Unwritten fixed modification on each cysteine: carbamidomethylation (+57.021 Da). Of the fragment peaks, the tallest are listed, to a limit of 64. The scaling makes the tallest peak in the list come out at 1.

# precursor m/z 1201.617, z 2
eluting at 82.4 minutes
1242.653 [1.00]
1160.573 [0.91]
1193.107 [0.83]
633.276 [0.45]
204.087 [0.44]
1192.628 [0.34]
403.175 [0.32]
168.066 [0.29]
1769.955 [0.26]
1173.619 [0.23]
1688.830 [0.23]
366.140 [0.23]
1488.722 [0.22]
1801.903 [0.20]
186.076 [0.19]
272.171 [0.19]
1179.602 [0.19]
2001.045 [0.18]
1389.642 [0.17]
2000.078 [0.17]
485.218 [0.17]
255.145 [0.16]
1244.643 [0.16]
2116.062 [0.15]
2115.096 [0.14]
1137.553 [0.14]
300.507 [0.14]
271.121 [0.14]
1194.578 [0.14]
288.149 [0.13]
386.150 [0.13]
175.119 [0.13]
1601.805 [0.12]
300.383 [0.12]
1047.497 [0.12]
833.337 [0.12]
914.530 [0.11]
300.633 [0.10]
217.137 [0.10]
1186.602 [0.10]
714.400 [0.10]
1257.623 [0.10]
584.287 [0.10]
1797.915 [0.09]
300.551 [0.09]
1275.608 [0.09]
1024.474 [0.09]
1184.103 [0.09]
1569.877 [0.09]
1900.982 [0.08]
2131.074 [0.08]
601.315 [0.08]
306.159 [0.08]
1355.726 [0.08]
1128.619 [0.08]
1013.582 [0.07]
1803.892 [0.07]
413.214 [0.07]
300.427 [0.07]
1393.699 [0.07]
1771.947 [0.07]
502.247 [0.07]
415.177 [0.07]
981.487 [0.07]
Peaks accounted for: 175.119 = y1; 255.145 = y2-17; 271.121 = b2-17; 272.171 = y2; 288.149 = b2; 386.150 = b3-17; 403.175 = b3; 415.177 = y3-17; 485.218 = b4-17; 502.247 = b4; 584.287 = b5-17; 601.315 = b5; 633.276 = y5; 714.400 = b6; 914.530 = b8; 1013.582 = b9; 1047.497 = y9; 1160.573 = y10; 1192.628 = prec-18^2; 1193.107 = prec-17^2; 1242.653 = b11; 1275.608 = y11; 1355.726 = b12; 1389.642 = y12; 1488.722 = y13; 1569.877 = b14; 1601.805 = y14; 1688.830 = y15; 1769.955 = b16; 1801.903 = y16; 1900.982 = y17; 2000.078 = y18; 2115.096 = y19; 2131.074 = b19
Sequences that fit:
1. MRDVVLSIVNDLTIAESNCPR (prob. 99%)
Modified residues: only the fixed ones
Calculated monoisotopic mass: 2401.2094 Da
Matched intensity: 65%
Cleavages seen: 15 of 20
Source protein: Collagen alpha-3(VI) chain (COL6A3, P12111)
Organism: Homo sapiens
Measured neutral mass: 2401.219 Da
Order not fixed by the main ion series: M1-R2, T13-I14, A15-E16, S17-C19

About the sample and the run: Organism(s): Homo sapiens. Sample details: material: aortic valve leaflet; extract: 4 M guanidine hydrochloride extract (core matrisome), deglycosylated. Peptides were generated by digestion with trypsin. Mass spectrometer Q Exactive HF, fragmentation HCD.